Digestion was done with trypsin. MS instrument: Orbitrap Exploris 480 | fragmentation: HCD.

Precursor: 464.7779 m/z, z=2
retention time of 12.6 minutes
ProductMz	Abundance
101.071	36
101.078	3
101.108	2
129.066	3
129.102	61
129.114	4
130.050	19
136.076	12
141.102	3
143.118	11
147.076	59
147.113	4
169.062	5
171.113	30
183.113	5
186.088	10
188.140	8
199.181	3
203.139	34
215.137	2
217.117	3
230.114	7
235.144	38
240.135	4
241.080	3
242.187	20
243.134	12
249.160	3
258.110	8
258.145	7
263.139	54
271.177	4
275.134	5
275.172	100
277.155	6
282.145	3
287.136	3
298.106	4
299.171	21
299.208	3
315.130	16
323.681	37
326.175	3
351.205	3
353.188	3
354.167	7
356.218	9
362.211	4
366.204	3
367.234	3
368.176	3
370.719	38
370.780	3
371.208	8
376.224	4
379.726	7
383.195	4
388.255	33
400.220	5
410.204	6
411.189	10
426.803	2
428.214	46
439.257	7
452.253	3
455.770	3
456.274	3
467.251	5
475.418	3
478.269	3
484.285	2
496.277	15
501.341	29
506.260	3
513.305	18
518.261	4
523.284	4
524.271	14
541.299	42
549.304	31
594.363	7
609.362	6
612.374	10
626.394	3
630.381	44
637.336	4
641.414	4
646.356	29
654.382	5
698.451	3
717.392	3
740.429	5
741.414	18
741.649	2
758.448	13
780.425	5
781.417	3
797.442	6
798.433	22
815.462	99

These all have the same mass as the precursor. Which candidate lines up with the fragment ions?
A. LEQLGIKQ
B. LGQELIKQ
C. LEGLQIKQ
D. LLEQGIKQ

LGQELIKQ (B). Counting the matched b and y ions gives 8 for A, 13 for B, 7 for C and 8 for D.

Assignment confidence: 0.99
Annotation:
- imm(Q), 101.071
- imm(K), 101.108
- y1-H2O, 129.066
- y1-NH3, 130.050
- a2, 143.118
- y1, 147.076
- b2, 171.113
- internal GQ, 186.088
- internal EL-CO, 215.137
- internal QE-CO, 230.114
- internal IK, 242.187
- internal EL, 243.134
- internal QE, 258.110
- y2-NH3, 258.145
- a3, 271.177
- y2, 275.172
- b3-NH3, 282.145
- b3, 299.171
- internal GQE, 315.130
- internal ELI, 356.218
- y6-H2O²⁺, 370.719
- y6-NH3²⁺, 371.208
- y6²⁺, 379.726
- y3, 388.255
- a4, 400.220
- b4-H2O, 410.204
- b4-NH3, 411.189
- b4, 428.214
- parent-H2O²⁺, 455.770
- y4, 501.341
- a5, 513.305
- b5-H2O, 523.284
- b5-NH3, 524.271
- b5, 541.299
- y5-H2O, 612.374
- y5, 630.381
- b6, 654.382
- y6-H2O, 740.429
- y6-NH3, 741.414
- y6, 758.448
- y7-NH3, 798.433
- y7, 815.462